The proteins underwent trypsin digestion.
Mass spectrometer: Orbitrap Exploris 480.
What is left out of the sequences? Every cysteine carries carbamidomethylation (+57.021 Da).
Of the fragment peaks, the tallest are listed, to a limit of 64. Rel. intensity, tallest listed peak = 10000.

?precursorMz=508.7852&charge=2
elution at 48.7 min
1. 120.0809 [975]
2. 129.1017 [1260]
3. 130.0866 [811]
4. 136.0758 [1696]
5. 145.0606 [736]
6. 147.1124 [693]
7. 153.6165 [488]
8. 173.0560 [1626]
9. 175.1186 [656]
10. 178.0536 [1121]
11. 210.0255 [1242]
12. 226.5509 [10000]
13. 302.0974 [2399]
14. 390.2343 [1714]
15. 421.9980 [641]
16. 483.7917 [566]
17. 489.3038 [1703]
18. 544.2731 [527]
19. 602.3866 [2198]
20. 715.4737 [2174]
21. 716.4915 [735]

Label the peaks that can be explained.
147.11  y1+ +K
390.23  y4+ +GSV
489.30  y5+ +V
602.39  y6+ +L
715.47  y7+ +L
173.06  b2+ +DG
302.10  b3+ +E
129.10  y1-H2O+
130.09  y1-NH3+
145.06  a2+

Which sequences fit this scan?
DGELLVGSVK
Est. probability: 0.99
Runners-up: none in contention

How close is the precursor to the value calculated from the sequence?
Taking 508.7848 as the calculated m/z, the error equals +0.9 ppm.

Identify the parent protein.
Ketoacyl-synt-domain-containing protein (DAEQUDRAFT_764066, A0A165RTB1, Daedalea quercina), residues 332 to 341; number of other genes with the same peptide: 1.

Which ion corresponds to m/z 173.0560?
The identity of the m/z 173.0560 peak is b2+: the first 2 residues (DG), charge 1+.